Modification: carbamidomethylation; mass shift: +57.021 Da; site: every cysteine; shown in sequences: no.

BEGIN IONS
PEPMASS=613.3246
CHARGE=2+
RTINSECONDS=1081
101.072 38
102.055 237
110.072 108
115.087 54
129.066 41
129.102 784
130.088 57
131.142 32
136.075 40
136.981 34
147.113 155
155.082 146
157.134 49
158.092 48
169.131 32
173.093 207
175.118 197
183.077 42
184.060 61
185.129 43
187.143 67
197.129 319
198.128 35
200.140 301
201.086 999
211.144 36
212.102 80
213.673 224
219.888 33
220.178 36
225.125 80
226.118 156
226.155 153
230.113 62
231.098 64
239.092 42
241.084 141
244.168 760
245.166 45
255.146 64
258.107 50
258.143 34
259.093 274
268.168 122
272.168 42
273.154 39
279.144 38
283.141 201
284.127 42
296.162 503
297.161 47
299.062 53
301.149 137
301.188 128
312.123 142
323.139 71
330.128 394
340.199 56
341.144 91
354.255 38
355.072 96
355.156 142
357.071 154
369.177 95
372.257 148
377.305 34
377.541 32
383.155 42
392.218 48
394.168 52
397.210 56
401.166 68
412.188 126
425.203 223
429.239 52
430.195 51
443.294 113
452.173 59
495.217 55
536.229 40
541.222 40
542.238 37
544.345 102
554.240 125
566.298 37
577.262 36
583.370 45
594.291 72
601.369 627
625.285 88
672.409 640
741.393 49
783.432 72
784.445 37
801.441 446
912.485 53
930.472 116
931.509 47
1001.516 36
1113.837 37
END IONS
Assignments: y1 at 147.113, y2 at 244.168, y3 at 372.257, y4 at 443.294, y5 at 544.345, y6 at 601.369, y6++ at 301.188, y7 at 672.409, y8 at 801.441, y9 at 930.472, y10 at 1001.516, b2 at 225.125, b3 at 296.162, b4 at 425.203, b5 at 554.240, b6 at 625.285, y1-H2O at 129.102, y1-NH3 at 130.088, y2-H2O at 226.155, y8-H2O at 783.432, y8-H2O++ at 392.218, y9-H2O at 912.485, b5-H2O at 536.229, a2 at 197.129, a3 at 268.168, a4 at 397.210, AGT-H2O internal at 212.102, AGT internal at 230.113, EAG internal at 258.107, AGTA internal at 301.149, AEE internal at 330.128, AEEA internal at 401.166, Imm-Q at 101.072, Imm-E at 102.055
Putative IDs:
- [Gln->pyro-Glu]-QIAEEAGTAKPK	very high
Mass error: -0.3 ppm
Bond coverage: 10 of 11
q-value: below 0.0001
Precursor neutral mass: 1224.635 Da
Order taken from the database: Q1-I2

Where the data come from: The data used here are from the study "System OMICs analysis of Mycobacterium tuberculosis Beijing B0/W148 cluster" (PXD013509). In terms of species, the sample is from Mycobacterium tuberculosis. Proteogenomic and multi-omics characterisation of Mycobacterium tuberculosis strain RUS_B0, a representative of the Beijing B0/W148 cluster, compared with reference strain H37Rv. Label-free proteomics of cultured cells was combined with genome and RNA-seq data to find expression differences, correct gene start sites and identify new genes; the H37Rv proteome came from a separate dataset. Experimental condition: material: cells; medium: Middlebrook 7H9 with OADC; extract: whole-cell lysate, in-gel trypsin digest. Proteolysis: trypsin. The spectra were recorded on Q Exactive.